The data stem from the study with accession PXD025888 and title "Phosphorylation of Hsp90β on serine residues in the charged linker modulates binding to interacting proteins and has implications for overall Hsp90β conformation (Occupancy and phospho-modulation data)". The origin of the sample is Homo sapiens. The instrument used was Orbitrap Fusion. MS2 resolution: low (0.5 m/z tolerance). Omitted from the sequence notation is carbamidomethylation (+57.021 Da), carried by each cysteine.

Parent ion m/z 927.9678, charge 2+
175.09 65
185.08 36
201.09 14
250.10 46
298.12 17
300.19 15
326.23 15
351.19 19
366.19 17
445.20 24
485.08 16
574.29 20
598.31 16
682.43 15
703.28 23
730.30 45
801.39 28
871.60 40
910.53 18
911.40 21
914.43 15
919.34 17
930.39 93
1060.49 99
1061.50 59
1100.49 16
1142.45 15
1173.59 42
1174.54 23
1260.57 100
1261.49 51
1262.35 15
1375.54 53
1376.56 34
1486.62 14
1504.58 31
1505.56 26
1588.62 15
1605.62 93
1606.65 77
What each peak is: 185.08 is y1 +R[+10.0083], 298.12 is y2 +L, 445.20 is y3 +F, 574.29 is y4 +E, 703.28 is y5 +E, 1060.49 is y8 +MPE, 1173.59 is y9 +L, 1260.57 is y10 +S, 1375.54 is y11 +D, 1504.58 is y12 +E, 1605.62 is y13 +T, 871.60 is y14++ +K[+8.0142], 250.10 is b2 +LK[+8.0142], 351.19 is b3 +T, 682.43 is b6 +EDS, 911.40 is y7-H2O, 1486.62 is y12-H2O, 1588.62 is y13-NH3, 1061.50 is y8 iso1, 1174.54 is y9 iso1, 1261.49 is y10 iso1, 1376.56 is y11 iso1, 1505.56 is y12 iso1, 1606.65 is y13 iso1
Candidate peptides:
* LK[+8.0142]TEDSLMPEEEFLR[+10.0083] (confidence 99%)
Modifications: a heavy SILAC label on K2 and a heavy SILAC label on R15
Monoisotopic mass: 1853.9200 Da
Explained intensity: 70%
Measured neutral mass: 1853.921 Da
Order not fixed by the main ion series: M8-E10